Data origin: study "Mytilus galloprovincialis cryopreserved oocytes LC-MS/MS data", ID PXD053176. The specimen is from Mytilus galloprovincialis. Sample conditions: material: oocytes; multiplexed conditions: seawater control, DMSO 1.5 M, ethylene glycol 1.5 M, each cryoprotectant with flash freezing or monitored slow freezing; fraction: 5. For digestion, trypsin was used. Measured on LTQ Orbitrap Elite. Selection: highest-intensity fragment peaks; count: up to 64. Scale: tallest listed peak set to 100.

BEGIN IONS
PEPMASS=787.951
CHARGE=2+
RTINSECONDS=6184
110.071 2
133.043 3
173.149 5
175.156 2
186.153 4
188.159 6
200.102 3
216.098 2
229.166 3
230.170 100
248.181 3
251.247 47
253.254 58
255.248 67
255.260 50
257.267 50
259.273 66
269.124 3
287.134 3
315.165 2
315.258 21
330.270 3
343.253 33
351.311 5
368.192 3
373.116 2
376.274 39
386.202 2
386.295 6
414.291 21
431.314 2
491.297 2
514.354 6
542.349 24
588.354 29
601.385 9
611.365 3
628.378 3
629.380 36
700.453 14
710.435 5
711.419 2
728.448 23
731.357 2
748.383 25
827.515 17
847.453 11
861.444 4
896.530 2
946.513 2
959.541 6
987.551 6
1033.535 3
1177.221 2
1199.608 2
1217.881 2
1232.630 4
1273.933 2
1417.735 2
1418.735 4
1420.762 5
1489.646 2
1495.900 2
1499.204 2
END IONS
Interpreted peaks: y1+ 376.274, y2+ 491.297, y3+ 588.354, y4+ 748.383, y5+ 847.453, y6+ 946.513, b1+ 343.253, b2+ 414.291, b3+ 542.349, b4+ 629.380, b5+ 728.448, b6+ 827.515, b7+ 987.551, y4-NH3+ 731.357, b4-H2O+ 611.365, b5-H2O+ 710.435, b5-NH3+ 711.419, a1+ 315.258, a2+ 386.295, a3+ 514.354, a4+ 601.385, a5+ 700.453, int. AQS-H2O 269.124, int. AQS 287.134, int. QSV 315.165, int. C(cam)PD 373.116, int. AQSV 386.202, C(cam) immonium 133.043, whole tag 230.170
Peptide candidates:
- (tmt)-LAQSVVC(cam)PDK(tmt) (confident)
Chemical formula: C63[13C]8H121N15[15N]2O20S | Calculated mass: 1573.8904 Da | Matched intensity: 51% | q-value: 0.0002 | Precursor neutral mass: 1573.887 Da | Order not fixed by the main ion series: none